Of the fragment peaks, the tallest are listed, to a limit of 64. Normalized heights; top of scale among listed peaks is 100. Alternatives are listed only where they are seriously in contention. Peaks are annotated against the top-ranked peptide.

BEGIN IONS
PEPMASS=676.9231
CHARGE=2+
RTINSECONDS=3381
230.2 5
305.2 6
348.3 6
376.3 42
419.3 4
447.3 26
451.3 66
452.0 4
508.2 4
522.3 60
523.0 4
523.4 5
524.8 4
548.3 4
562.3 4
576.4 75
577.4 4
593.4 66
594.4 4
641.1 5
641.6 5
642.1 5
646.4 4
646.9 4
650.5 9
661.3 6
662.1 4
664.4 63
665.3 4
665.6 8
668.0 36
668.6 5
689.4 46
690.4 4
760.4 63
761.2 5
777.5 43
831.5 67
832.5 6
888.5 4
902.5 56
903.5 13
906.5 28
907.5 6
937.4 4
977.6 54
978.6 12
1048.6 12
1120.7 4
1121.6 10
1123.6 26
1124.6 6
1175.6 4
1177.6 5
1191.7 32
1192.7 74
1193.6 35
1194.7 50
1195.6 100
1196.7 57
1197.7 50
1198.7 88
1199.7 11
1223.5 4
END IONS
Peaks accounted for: a1 = 348.3 | b1 = 376.3 | a2 = 419.3 | b2 = 447.3 | y1 = 451.3 | y2 = 522.3 | a3 = 548.3 | b3 = 576.4 | b3+i = 577.4 | y3 = 593.4 | y3+i = 594.4 | y4-H2O = 646.4 | y4 = 664.4 | y4+i = 665.3 | precursor-H2O^2 = 668.0 | b4 = 689.4 | b4+i = 690.4 | b5 = 760.4 | y5 = 777.5 | b6 = 831.5 | b6+i = 832.5 | y6-H2O = 888.5 | b7 = 902.5 | b7+i = 903.5 | y6 = 906.5 | y6+i = 907.5 | y7 = 977.6 | y7+i = 978.6
Interpretation: [TMTpro]-AAELAAAK[TMTpro] (very high)
Formula: C48[13C]14H107N11[15N]4O17
Calculated monoisotopic mass: 1351.8320 Da
Precursor mass error: -0.3 ppm
Explained intensity: 57%
Bonds covered: 7 of 7
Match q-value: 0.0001
Species: Streptomyces formicae
Residues whose order the peaks leave open: none

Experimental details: Species of origin: Streptomyces formicae. Sample details: material: whole-cell biomass; medium: SFM agar; time: 5 days growth. Proteolytic enzyme: trypsin. Acquisition: CID on Orbitrap Eclipse. The fragment scans are low resolution (about ±0.5 m/z).